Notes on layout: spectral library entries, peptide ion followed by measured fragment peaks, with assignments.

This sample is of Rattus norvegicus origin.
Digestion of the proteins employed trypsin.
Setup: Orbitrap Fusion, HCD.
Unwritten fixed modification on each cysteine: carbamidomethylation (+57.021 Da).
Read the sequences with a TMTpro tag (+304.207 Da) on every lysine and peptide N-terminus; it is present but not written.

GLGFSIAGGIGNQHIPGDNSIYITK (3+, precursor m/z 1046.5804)
120.081 / 0.27 (F immonium)
212.557 / 0.32
212.564 / 0.31
221.103 / 0.29
223.155 / 0.18
230.170 / 0.28
270.108 / 0.25 (int PGD)
305.214 / 0.37 (intact tag)
362.235 / 0.33 (b1)
373.117 / 0.21
384.151 / 0.27 (int PGDN)
431.261 / 0.20
436.254 / 0.21
451.319 / 0.72 (y1)
475.319 / 0.35 (b2)
532.341 / 0.34 (b3)
549.339 / 0.44
552.367 / 1.00 (y2)
651.413 / 0.23 (a4)
665.452 / 0.49 (y3)
679.409 / 0.57 (b4)
748.431 / 0.42 (b5-H2O)
766.441 / 0.79 (b5)
785.440 / 0.18
785.946 / 0.22
828.515 / 0.58 (y4)
851.530 / 0.20 (a6)
861.515 / 0.30 (b6-H2O)
879.525 / 0.60 (b6)
950.562 / 0.56 (b7)
1007.585 / 0.24 (b8)
1064.606 / 0.50 (b9)
1075.599 / 0.30
1177.690 / 0.19 (b10)
1178.694 / 0.24 (b10 iso1)
1349.755 / 0.18
1411.775 / 0.25 (y10)
1412.778 / 0.37 (y10 iso1)
1476.809 / 0.19 (b13)
1477.813 / 0.26 (b13 iso1)
Assignment confidence: 99%

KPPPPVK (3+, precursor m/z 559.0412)
158.060 / 0.12
173.149 / 0.08
179.170 / 0.07
195.113 / 0.12
230.170 / 0.32
232.177 / 0.11
233.180 / 0.17
248.194 / 0.08
276.216 / 0.49
277.219 / 0.70
305.214 / 0.91 (intact tag)
321.209 / 0.08
322.240 / 0.24
323.224 / 0.30
324.224 / 0.10 (y3++)
348.256 / 1.00
355.264 / 0.21
369.261 / 0.20 (b1++)
372.750 / 0.28 (y4++)
379.238 / 0.75
381.243 / 0.83
388.288 / 0.24
392.246 / 0.17
394.251 / 0.17
417.788 / 0.10 (b2++)
421.276 / 0.07 (y5++)
451.320 / 0.35 (y1)
479.293 / 0.11
507.288 / 0.13
513.301 / 0.08
523.283 / 0.60
525.297 / 0.11
541.294 / 0.70
550.388 / 0.10 (y2)
577.379 / 0.07
647.441 / 0.33 (y3)
737.516 / 0.18 (b1)
744.493 / 0.51 (y4)
841.545 / 0.16 (y5)
938.600 / 0.14 (y6)
Assignment confidence: 99%